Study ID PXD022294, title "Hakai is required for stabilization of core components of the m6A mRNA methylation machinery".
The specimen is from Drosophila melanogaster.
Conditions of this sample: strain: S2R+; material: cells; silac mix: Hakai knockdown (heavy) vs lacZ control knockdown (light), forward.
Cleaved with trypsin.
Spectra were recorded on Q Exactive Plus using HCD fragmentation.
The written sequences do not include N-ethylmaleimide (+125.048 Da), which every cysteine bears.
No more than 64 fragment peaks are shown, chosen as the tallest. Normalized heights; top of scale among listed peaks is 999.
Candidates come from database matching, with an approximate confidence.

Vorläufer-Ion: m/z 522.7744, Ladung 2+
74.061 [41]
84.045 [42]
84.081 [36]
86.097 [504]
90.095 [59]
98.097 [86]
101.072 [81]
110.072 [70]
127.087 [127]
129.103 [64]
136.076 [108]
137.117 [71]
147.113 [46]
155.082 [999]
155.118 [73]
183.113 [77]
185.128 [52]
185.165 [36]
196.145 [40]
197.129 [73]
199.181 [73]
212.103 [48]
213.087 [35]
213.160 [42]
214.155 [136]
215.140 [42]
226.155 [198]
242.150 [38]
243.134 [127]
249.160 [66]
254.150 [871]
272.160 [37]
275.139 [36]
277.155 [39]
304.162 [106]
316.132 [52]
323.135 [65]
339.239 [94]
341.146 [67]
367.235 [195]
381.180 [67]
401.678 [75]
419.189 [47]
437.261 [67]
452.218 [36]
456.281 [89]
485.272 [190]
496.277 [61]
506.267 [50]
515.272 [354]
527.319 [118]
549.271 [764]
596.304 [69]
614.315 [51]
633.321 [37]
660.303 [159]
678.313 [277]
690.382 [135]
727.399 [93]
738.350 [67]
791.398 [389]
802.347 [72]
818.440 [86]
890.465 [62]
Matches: {"(+26)-AGVLEPAM(ox)SK": "85%", "something unlisted": "15%"}
Error: +2.0 ppm; Intensity explained: 67%; Bonds covered: 7 of 9; Taxon: Drosophila melanogaster; Measured neutral mass: 1043.534 Da; Order not fixed by the main ion series: A1-G2, M8-S9
Peak identities: 84.045 = imm. E-H2O, 84.081 = imm. K-NH3, 86.097 = imm. L/I, 127.087 = a2, 129.103 = y1-H2O, 147.113 = y1, 155.082 = b2, 185.165 = int. VL-CO, 213.160 = int. VL, 215.140 = int. LE-CO, 226.155 = a3, 243.134 = int. LE, 254.150 = b3, 275.139 = y5++, 316.132 = int. PAM(ox), 339.239 = a4, 367.235 = b4, 381.180 = y3, 452.218 = y4, 485.272 = y5-CH4SO, 496.277 = b5, 549.271 = y5, 614.315 = y6-CH4SO, 660.303 = y6-H2O, 678.313 = y6, 727.399 = y7-CH4SO, 791.398 = y7, 890.465 = y8